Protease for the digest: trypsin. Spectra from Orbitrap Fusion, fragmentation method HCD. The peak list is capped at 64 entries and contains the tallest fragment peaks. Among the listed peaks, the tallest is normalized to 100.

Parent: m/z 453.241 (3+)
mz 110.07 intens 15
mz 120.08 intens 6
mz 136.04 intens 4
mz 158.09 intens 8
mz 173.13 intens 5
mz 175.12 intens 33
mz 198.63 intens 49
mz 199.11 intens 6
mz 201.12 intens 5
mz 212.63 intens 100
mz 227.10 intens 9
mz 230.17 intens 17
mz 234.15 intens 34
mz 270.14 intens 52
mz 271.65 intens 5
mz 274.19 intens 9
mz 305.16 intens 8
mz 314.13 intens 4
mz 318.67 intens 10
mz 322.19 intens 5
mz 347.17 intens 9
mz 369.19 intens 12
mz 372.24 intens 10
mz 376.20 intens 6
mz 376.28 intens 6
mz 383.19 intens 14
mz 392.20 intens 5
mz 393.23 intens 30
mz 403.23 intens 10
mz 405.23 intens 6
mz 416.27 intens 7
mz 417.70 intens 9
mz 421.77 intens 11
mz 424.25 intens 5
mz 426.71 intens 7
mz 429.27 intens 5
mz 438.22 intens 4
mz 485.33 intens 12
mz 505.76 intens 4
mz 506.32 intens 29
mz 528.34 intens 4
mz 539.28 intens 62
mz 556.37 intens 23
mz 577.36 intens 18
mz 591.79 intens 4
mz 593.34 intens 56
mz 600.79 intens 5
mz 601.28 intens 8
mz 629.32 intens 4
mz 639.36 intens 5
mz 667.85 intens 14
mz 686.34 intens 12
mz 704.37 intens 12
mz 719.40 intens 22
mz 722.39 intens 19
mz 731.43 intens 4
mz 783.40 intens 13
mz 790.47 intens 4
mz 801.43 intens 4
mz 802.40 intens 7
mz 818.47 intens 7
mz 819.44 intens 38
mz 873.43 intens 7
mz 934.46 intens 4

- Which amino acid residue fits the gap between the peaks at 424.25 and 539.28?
  Gap: 115.03 | Match: aspartate (D) | Residue mass: 115.03

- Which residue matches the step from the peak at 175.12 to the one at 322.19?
  Here the gap is 147.07, a match for phenylalanine (F) with its residue mass of 147.07.

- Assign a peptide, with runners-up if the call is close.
  [+229.1629]-H[+57.0215]DPESLAFR
How sure: very likely

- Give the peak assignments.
  110.07 -> imm. H, 120.08 -> imm. F, 158.09 -> y1-NH3, 173.13 -> int. SL-CO, 175.12 -> y1, 199.11 -> int. PE-CO, 201.12 -> int. SL, 212.63 -> b1++, 227.10 -> int. PE, 230.17 -> whole tag, 270.14 -> b2++, 305.16 -> y2-NH3, 314.13 -> int. PES, 318.67 -> b3++, 322.19 -> y2, 376.20 -> y3-NH3, 383.19 -> b4++, 393.23 -> y3, 417.70 -> b5-H2O++, 424.25 -> b1, 426.71 -> b5++, 506.32 -> y4, 539.28 -> b2, 593.34 -> y5, 704.37 -> y6-H2O, 722.39 -> y6, 801.43 -> y7-H2O, 819.44 -> y7, 934.46 -> y8